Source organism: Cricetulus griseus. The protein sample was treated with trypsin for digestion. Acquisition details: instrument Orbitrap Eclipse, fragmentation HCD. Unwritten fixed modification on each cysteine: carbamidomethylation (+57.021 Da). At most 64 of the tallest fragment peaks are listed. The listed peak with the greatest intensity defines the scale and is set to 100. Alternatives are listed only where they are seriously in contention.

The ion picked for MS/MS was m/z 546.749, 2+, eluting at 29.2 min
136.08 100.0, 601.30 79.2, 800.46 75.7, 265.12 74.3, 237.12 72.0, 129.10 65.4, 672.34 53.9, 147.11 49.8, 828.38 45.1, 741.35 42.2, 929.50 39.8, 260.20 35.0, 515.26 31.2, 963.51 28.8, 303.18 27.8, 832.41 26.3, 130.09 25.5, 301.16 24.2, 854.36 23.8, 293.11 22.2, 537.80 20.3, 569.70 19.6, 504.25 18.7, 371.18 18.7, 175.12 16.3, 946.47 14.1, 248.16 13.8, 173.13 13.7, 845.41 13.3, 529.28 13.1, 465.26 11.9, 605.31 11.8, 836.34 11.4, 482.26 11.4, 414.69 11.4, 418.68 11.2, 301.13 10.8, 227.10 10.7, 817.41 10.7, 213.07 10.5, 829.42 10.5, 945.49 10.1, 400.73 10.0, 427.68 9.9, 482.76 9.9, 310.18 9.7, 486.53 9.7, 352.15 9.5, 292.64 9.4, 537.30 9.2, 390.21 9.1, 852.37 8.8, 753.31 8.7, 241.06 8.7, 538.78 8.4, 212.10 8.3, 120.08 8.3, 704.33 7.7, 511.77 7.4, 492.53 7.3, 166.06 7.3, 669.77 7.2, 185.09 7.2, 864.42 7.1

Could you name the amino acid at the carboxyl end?
R, that is, arginine.

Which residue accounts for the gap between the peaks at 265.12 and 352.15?
Taking the difference yields 87.03, in agreement with serine (S), residue mass 87.03.

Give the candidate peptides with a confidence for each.
TYSPEPDQR - high

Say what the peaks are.
136.08 is Y immonium | 175.12 is y1 | 237.12 is a2 | 265.12 is b2 | 303.18 is y2 | 352.15 is b3 | 371.18 is y6 2+ | 414.69 is y7 2+ | 515.26 is y4 | 741.35 is y6 | 828.38 is y7

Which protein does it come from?
Tripeptidyl-peptidase 1 (Tpp1, A0A9J7JBR7), residues 29 to 37 (not unique: other genes encoding it, 1).

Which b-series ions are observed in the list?
b2 and b3.

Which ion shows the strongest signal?
The ion Y immonium gives the peak at m/z 136.08; it corresponds to the immonium ion of tyrosine.

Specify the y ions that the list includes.
y1, y2, y4, y6 and y7.